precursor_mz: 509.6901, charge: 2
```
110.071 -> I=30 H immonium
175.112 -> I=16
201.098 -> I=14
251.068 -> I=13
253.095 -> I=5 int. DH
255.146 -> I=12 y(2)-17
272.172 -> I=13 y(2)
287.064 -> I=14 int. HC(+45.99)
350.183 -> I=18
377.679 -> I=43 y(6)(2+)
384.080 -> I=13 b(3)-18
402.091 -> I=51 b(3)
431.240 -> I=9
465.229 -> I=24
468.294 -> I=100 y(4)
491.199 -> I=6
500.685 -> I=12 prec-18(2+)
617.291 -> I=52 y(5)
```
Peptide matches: {"C(+45.99)DHC(+45.99)PVPR": "99%"}
Modified residues: methylthio (MMTS) blocking on C1 and methylthio (MMTS) blocking on C4
Monoisotopic mass: 1017.3653 Da
Share of listed intensity explained: 78%
Observed mass: 1017.366 Da
Specificity: one end was not made by the enzyme

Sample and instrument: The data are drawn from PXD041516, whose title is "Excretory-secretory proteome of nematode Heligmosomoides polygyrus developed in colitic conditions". The sample was obtained from Heligmosomoides polygyrus bakeri. Recorded for this sample: material: excretory-secretory products; time: L4 stage (6 days post infection). Digestion protease: trypsin. The spectra were recorded on LTQ Orbitrap Elite.